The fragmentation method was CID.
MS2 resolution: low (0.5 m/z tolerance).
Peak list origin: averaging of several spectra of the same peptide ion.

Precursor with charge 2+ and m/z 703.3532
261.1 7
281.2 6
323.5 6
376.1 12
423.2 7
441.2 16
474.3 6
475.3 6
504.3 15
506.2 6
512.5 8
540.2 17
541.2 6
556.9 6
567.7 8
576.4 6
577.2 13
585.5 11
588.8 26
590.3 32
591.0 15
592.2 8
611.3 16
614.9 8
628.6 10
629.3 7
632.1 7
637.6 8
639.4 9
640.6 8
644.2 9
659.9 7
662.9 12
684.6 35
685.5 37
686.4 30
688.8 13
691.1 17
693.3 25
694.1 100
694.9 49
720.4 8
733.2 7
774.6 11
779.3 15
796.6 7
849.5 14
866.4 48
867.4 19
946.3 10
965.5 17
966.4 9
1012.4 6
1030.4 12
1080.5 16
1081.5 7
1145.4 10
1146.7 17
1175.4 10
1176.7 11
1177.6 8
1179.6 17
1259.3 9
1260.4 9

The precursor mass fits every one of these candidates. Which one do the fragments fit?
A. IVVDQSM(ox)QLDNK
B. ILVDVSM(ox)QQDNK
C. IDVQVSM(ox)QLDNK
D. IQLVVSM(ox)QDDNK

B fits best.

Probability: 99%
Assignments: 261.1 = y2, 376.1 = y3, 504.3 = y4, 632.1 = y5, 779.3 = y6, 866.4 = y7, 965.5 = y8, 1080.5 = y9, 1179.6 = y10, 590.3 = y10++, 441.2 = b4, 540.2 = b5, 774.6 = b7, 1030.4 = b9, 1145.4 = b10, 474.3 = y8-H2O++, 423.2 = b4-H2O, 1012.4 = b9-H2O, 694.1 = p-H2O++, 541.2 = b5 isotope, 867.4 = y7 isotope, 966.4 = y8 isotope, 1081.5 = y9 isotope